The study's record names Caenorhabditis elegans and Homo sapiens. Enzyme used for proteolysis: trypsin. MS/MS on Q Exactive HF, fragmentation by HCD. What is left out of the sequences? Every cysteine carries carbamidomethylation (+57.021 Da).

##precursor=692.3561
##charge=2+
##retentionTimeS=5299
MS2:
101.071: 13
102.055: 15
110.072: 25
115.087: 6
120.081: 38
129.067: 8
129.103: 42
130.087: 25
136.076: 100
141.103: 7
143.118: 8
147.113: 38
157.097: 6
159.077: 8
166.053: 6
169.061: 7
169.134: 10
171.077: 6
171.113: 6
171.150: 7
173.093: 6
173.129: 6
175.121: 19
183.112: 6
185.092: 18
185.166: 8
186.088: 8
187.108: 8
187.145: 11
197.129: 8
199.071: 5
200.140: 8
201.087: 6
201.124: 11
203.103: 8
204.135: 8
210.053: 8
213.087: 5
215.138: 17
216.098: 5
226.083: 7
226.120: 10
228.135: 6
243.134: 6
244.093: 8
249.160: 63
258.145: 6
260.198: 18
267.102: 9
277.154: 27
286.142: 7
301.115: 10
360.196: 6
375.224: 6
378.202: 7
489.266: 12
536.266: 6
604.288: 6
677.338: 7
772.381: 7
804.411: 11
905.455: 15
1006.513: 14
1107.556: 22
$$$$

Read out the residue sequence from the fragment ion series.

At charge 2+, a precursor m/z of 692.3561 gives a neutral mass of 1382.698 Da.

y series, reading in from the C-terminus, initial value water plus a proton (19.018):
y1 147.113: +128.095 = K
y2 260.198: +113.085 = L/I
y3 375.224: +115.026 = D
y4 489.266: +114.042 = N
y5 604.288: +115.022 = D
y7 804.411: +200.123 = a gap (could be L/I + S, or T + V, in either order)
y8 905.455: +101.044 = T
y9 1006.513: +101.058 = T
y10 1107.556: +101.043 = T
Remaining mass between the last y ion and MH+: 276.15 = a gap (could be L/I + Y, in either order)

The b series goes from the N-terminus, and its starting value is a proton (1.007):
b2 277.154: +276.147 = a gap (could be L/I + Y, in either order)
b3 378.202: +101.048 = T

That gives [276.147]TTT[200.123]DNDLK; these steps do not settle the rest. I and L are not distinguished.

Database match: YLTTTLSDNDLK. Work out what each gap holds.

YL weighs 276.147, for the gap of 276.147.
LS weighs 200.116, for the gap of 200.123.
Total: 1382.693 Da calculated, 1382.698 Da from the precursor.

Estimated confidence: confident
Explained peaks: 129.103 [y1-H2O], 130.087 [y1-NH3], 136.076 [immonium Y], 147.113 [y1], 173.129 [LS-CO internal], 183.112 [LS-H2O internal], 185.092 [TT-H2O internal], 187.145 [LT-CO internal], 197.129 [LT-H2O internal], 201.124 [LS internal], 203.103 [TT internal], 215.138 [LT internal], 249.160 [a2], 260.198 [y2], 277.154 [b2], 360.196 [b3-H2O], 375.224 [y3], 378.202 [b3], 489.266 [y4], 604.288 [y5], 804.411 [y7], 905.455 [y8], 1006.513 [y9], 1107.556 [y10]